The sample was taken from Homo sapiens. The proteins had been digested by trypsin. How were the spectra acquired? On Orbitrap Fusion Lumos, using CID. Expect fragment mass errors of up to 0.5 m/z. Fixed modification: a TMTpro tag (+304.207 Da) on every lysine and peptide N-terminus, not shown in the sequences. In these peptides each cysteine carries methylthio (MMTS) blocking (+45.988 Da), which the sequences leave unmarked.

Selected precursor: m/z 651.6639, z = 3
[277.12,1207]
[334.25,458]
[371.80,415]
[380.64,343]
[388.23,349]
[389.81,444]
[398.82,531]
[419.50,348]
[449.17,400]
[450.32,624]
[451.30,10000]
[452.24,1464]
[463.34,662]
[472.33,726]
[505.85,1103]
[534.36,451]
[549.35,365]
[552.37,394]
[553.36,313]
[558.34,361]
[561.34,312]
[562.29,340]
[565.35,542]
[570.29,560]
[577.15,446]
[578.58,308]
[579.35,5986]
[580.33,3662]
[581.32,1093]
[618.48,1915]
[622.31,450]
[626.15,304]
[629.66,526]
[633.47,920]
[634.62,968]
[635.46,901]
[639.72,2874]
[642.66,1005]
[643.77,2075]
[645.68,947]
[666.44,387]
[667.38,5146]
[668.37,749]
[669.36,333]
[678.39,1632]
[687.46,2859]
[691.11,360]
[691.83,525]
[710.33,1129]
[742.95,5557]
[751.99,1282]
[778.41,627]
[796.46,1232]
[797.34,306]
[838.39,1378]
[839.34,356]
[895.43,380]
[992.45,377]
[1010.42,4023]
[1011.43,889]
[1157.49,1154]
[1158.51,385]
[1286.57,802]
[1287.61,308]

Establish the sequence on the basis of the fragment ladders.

The precursor ion at m/z 651.6639 carries charge 3+, so its neutral mass is 1951.970 Da.

y ladder from the C-terminus, baseline water + proton = 19.018:
y1 451.30: +432.28 = K(+304.21)
y2 580.33: +129.03 = E
y3 667.38: +87.05 = S
y4 796.46: +129.08 = E
Whole peptide (MH+) minus the last y ion: 1156.52 = a gap that this step does not resolve

Starting from a proton (1.007), the b series reads from the N-terminus:
b ion 710.33: +709.32 = a gap that this step does not resolve
b ion 838.39: +128.06 = Q
b ion 895.43: +57.04 = G
b ion 1010.42: +114.99 = D
b ion 1157.49: +147.07 = F
b ion 1286.57: +129.08 = E
Beyond the last b ion, up to the whole peptide (MH+, less water): 648.40 = a gap that this step does not resolve

Result: <gap 709.32>QGDFESEK, incomplete where a mass is shown.

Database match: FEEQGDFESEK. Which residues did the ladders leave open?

(+304.21)-FEE accounts for the 709.32 gap (calc. 709.361).
Calculated mass 1951.966 Da; observed 1951.970 Da.

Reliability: 99%
Assignments: {"451.30": "y1", "580.33": "y2", "667.38": "y3", "334.25": "y3^2", "796.46": "y4", "398.82": "y4^2", "472.33": "y5^2", "558.34": "y7^2", "622.31": "y8^2", "710.33": "b3", "838.39": "b4", "895.43": "b5", "1010.42": "b6", "505.85": "b6^2", "1157.49": "b7", "579.35": "b7^2", "1286.57": "b8", "643.77": "b8^2", "687.46": "b9^2", "751.99": "b10^2", "562.29": "y2-H2O", "778.41": "y4-H2O", "992.45": "b6-H2O", "570.29": "b7-H2O^2", "742.95": "b10-H2O^2", "678.39": "b9-H2O^2 or y9-NH3^2", "645.68": "precursor-H2O^3", "668.37": "y3 isotope", "797.34": "y4 isotope", "839.34": "b4 isotope", "1011.43": "b6 isotope", "1158.51": "b7 isotope", "1287.61": "b8 isotope"}